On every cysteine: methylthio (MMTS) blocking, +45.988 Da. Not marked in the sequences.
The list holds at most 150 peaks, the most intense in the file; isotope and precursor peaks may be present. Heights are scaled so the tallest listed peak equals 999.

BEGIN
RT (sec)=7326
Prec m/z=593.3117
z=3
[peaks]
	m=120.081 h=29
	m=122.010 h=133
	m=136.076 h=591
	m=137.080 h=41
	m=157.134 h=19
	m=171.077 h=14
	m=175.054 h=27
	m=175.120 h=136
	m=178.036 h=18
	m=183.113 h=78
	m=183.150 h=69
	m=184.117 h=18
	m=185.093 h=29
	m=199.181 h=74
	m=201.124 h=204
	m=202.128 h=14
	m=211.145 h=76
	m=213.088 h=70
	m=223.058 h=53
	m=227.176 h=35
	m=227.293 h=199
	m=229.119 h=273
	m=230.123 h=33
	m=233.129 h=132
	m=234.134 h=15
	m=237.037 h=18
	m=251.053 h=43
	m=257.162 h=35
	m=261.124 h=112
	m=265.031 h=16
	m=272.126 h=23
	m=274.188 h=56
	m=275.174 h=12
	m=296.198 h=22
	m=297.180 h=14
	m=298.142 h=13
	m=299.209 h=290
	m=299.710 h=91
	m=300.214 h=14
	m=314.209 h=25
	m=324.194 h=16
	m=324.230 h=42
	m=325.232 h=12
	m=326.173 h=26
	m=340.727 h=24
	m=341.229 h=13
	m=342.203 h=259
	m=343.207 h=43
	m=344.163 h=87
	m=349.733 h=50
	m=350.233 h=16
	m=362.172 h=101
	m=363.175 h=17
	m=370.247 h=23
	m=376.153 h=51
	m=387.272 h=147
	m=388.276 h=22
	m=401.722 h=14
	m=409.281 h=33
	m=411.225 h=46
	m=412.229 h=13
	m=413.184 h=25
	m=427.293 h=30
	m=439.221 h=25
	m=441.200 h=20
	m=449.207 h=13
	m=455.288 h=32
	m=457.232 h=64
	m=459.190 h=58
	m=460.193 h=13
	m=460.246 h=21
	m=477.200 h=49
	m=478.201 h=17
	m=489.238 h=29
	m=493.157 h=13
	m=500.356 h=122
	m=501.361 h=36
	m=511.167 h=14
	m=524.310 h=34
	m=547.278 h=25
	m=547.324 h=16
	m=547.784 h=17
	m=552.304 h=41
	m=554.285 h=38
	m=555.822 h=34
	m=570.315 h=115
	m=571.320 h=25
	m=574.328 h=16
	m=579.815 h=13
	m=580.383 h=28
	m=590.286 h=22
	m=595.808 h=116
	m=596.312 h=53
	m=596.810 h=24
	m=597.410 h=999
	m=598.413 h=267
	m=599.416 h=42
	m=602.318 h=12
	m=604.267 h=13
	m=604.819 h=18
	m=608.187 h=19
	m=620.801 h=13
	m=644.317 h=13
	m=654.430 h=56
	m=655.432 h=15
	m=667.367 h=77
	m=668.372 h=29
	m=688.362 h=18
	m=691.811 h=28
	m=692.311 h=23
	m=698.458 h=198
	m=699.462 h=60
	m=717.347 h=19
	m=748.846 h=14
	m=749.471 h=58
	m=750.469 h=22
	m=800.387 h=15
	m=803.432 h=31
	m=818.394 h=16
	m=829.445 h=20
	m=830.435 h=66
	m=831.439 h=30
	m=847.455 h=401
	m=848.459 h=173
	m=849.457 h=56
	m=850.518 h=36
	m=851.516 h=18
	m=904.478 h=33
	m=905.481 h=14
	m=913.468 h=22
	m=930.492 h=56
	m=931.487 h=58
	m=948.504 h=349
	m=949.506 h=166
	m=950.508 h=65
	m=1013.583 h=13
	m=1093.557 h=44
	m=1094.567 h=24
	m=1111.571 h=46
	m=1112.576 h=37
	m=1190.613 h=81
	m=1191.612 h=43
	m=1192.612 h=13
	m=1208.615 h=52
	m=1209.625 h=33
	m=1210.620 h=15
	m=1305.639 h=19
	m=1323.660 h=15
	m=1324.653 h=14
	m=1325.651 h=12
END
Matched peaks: 175.12 = y1 | 274.19 = y2 | 387.27 = y3 | 500.36 = y4 | 597.41 = y5 | 299.21 = y5^2 | 698.46 = y6 | 349.73 = y6^2 | 847.46 = y7 | 948.50 = y8 | 1111.57 = y9 | 1208.62 = y10 | 604.82 = y10^2 | 229.12 = b2 | 342.20 = b3 | 455.29 = b4 | 570.32 = b5 | 667.37 = b6 | 830.44 = b7 | 931.49 = b8 | 257.16 = y2-17 | 370.25 = y3-17 | 580.38 = y5-17 | 340.73 = y6-18^2 | 829.45 = y7-18 | 930.49 = y8-18 | 1093.56 = y9-18 | 547.28 = y9-18^2 | 1190.61 = y10-18 | 595.81 = y10-18^2 | 1305.64 = y11-18 | 324.19 = b3-18 | 552.30 = b5-18 | 913.47 = b8-18 | 201.12 = a2 | 314.21 = a3 | 427.29 = a4 | 183.15 = internal-PL-28 | 185.09 = internal-DP-28 | 199.18 = internal-LI-28 | 211.15 = internal-PL | 213.09 = internal-DP | 223.06 = internal-TC-28 | 227.18 = internal-LI | 233.13 = internal-PY-28 | 251.05 = internal-TC | 261.12 = internal-PY | 324.23 = internal-PLI | 326.17 = internal-IDP | 344.16 = internal-PYT-18 | 362.17 = internal-PYT | 376.15 = internal-DPY | 457.23 = internal-DLID | 477.20 = internal-DPYT | 489.24 = internal-IDPY | 511.17 = internal-PYTC | 136.08 = immonium Y | 137.08 = immonium Y iso1 | 202.13 = a2 iso1 | 230.12 = b2 iso1 | 234.13 = internal-PY-28 iso1 | 299.71 = y5^2 iso1 | 300.21 = y5^2 iso2 | 325.23 = internal-PLI iso1 | 341.23 = y6-18^2 iso1 | 343.21 = b3 iso1 | 350.23 = y6^2 iso1 | 363.18 = internal-PYT iso1 | 388.28 = y3 iso1 | 478.20 = internal-DPYT iso1 | 501.36 = y4 iso1 | 547.78 = y9-18^2 iso1 | 571.32 = b5 iso1 | 596.31 = y10-18^2 iso1 | 596.81 = y10-18^2 iso2 | 598.41 = y5 iso1 | 599.42 = y5 iso2 | 668.37 = b6 iso1 | 699.46 = y6 iso1 | 831.44 = b7 iso1 | 848.46 = y7 iso1 | 849.46 = y7 iso2 | 949.51 = y8 iso1 | 950.51 = y8 iso2 | 1094.57 = y9-18 iso1 | 1112.58 = y9 iso1 | 1191.61 = y10-18 iso1 | 1192.61 = y10-18 iso2 | 1209.63 = y10 iso1 | 1210.62 = y10 iso2
Putative IDs: {"LDLIDPYTCTPLIVR": "confident, 99%"}
Residues the ladder does not order: L1-D2

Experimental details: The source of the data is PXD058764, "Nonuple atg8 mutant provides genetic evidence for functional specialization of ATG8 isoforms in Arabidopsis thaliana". Derived from Arabidopsis thaliana. The sample: strain: Col-0; material: seedlings, 7-day-old; extract: streptavidin pull-down of biotinylated proteins, on-bead trypsin digest. The proteins had been digested by trypsin. The peptide ions were fragmented by HCD; the mass spectrometer was Orbitrap Exploris 480.